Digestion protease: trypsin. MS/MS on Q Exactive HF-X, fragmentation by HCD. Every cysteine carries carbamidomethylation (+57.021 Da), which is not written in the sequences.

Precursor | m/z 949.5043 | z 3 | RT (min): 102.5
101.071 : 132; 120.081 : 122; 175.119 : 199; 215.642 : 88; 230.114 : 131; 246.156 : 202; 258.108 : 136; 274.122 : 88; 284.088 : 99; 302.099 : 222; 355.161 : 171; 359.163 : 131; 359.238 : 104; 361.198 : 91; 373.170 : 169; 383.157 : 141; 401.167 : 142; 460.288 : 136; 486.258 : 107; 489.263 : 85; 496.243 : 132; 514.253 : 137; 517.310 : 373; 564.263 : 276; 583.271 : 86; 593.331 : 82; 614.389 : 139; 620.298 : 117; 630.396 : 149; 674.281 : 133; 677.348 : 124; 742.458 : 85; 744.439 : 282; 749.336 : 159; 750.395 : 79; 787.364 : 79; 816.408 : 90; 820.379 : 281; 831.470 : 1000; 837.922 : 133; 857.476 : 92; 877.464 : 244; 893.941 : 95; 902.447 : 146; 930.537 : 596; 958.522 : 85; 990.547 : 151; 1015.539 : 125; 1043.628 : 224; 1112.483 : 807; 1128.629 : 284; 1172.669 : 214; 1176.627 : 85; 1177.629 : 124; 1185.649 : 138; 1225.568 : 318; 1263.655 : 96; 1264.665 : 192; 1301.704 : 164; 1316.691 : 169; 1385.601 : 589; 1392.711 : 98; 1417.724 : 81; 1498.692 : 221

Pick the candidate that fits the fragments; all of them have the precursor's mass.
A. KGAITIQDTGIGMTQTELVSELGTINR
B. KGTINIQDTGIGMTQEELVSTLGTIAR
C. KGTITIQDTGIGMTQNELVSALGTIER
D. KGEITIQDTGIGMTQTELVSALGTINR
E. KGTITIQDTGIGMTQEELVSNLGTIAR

Candidate E. The b and y ion matches total 1 for A, 7 for B, 12 for C, 8 for D and 23 for E.

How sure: near certain
Annotated peaks:
831.47	y8+
930.54	y9+
517.31	y5+
1128.63	b11+
744.44	y7+
1043.63	y10+
1172.67	y11+
246.16	y2+
175.12	y1+
1316.69	b13+
1301.70	y12+
630.40	y6+
902.45	b17++
614.39	b6+
1185.65	b12+
460.29	y4+
258.11	int. QE
837.92	b16++
101.07	immonium Q
230.11	int. TQ
1015.54	b10+
359.24	y3+
893.94	b17-NH3++
857.48	b8+
958.52	b9+
593.33	b12++
1417.72	b14+
Probably mixed in: EGDVLCIYEAEMQWR/2 at m/z 949.93, with b3+ 302.10, y2+ 361.20, b4+ 401.17, b5+ 514.25, y4+ 620.30, b6+ 674.28, y5+ 749.34, b7+ 787.36, y6+ 820.38, y8+ 1112.48, y9+ 1225.57, y10+ 1385.60, y11+ 1498.69